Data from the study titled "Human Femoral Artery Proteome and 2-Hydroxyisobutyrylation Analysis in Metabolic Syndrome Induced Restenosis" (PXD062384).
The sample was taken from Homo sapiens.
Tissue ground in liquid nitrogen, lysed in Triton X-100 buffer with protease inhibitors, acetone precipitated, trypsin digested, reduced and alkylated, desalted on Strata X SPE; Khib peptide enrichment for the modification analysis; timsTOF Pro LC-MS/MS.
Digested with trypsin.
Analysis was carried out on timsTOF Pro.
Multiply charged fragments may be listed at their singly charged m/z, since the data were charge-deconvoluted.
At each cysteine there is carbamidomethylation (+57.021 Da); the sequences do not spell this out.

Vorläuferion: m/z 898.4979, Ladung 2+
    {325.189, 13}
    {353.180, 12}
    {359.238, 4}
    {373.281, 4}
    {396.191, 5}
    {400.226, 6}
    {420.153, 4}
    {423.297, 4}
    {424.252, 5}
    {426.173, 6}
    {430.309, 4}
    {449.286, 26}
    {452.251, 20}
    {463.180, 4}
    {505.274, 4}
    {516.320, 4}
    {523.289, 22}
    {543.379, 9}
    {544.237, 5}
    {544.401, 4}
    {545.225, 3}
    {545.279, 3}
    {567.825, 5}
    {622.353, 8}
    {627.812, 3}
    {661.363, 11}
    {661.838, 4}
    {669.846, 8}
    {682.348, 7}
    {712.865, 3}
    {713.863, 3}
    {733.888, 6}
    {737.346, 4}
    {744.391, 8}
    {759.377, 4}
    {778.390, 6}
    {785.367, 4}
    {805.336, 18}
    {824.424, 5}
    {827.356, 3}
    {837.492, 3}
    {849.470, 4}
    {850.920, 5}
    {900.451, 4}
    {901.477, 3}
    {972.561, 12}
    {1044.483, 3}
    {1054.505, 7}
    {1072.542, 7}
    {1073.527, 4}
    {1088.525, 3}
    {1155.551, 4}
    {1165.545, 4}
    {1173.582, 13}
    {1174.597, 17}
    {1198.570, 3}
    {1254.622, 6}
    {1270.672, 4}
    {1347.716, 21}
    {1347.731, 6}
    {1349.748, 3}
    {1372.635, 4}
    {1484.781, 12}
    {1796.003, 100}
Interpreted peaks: y(3) at 373.281, y(4) at 430.309, b(4) at 449.286, internal PN[Deamidated]YS at 463.180, y(5) at 543.379, b(6) at 661.363, y(13)-H2O++ at 733.888, b(7) at 824.424, y(9) at 972.561, y(12) at 1347.716, y(13) at 1484.781, prec at 1796.003
Likeliest peptide: VVLHPN[Deamidated]YSQVDIGLIK (likely, 70%)
Measured neutral mass: 1794.981 Da